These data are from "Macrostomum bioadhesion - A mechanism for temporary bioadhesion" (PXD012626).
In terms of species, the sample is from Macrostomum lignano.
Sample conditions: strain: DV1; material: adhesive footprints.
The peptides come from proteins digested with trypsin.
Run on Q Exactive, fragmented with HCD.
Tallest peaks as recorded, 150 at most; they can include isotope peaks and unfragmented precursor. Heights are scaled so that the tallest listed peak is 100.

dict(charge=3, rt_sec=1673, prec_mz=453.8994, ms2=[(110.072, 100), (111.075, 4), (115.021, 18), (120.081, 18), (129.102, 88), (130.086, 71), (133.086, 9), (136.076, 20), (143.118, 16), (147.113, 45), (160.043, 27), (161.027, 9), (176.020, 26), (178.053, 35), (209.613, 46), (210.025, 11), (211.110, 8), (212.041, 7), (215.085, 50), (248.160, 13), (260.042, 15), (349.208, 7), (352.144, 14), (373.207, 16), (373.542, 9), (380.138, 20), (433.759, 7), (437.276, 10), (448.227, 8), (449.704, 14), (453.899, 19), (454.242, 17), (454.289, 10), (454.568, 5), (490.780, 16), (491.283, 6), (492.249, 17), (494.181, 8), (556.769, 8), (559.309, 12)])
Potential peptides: {"C(+39.99)VHNFRTITTK": "more likely than not"}
Ions assigned:
147.113  y1
248.160  y2
349.208  y3
433.759  y7²⁺
490.780  y8²⁺
559.309  y9²⁺
373.207  y9³⁺
380.138  b3
494.181  b4
449.704  b7²⁺
556.769  b9²⁺
129.102  y1-H2O
130.086  y1-NH3
215.085  a2
352.144  a3
448.227  p-NH3³⁺
453.899  p³⁺
110.072  imm(H)
120.081  imm(F)
111.075  imm(H) 13C
373.542  y9³⁺ 13C
491.283  y8²⁺ 13C